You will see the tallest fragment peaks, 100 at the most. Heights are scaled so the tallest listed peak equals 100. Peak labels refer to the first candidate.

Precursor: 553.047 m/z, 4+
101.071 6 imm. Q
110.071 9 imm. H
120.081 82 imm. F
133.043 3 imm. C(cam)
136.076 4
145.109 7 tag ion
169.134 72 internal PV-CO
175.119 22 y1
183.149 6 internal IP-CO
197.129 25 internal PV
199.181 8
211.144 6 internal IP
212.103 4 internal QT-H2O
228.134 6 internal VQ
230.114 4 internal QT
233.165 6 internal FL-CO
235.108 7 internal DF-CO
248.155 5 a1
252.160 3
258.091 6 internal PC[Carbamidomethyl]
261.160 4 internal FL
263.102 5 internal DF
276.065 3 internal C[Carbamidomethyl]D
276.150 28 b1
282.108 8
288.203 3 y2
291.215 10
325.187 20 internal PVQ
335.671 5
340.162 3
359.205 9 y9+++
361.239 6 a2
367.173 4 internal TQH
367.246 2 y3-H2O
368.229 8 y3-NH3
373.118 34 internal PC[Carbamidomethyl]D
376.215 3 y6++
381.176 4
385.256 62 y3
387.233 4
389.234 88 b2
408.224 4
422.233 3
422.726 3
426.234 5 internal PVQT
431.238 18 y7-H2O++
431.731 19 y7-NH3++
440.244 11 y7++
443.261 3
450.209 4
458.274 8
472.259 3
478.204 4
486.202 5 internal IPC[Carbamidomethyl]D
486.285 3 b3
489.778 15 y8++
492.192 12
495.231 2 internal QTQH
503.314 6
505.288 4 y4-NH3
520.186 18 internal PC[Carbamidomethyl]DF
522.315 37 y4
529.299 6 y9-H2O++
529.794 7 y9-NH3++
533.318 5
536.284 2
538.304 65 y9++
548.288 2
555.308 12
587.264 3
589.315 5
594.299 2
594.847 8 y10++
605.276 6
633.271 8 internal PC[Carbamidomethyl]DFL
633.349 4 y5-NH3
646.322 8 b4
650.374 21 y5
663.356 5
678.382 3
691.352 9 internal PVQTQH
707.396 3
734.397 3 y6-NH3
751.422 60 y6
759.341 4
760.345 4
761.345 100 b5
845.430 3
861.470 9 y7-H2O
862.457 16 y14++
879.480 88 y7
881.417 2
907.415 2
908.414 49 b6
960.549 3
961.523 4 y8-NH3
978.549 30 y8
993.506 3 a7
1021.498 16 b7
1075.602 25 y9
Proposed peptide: [iTRAQ4plex]-MIPC[Carbamidomethyl]DFLIPVQTQHPIR (0.99)
PTMs: an iTRAQ 4-plex tag on the N-terminus and carbamidomethylation on C4 | Bonds covered: 16 of 16 | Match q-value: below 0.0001 | Observed mass: 2208.159 Da | Residues the ladder does not order: none

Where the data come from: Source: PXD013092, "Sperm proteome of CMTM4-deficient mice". The sample analysed here came from Mus musculus. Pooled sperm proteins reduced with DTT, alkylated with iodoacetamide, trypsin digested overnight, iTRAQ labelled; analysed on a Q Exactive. Conditions of this sample: material: sperm; itraq mix: Cmtm4 knockout and wild type. Cleaved with trypsin. The experiment used Q Exactive as its mass spectrometer.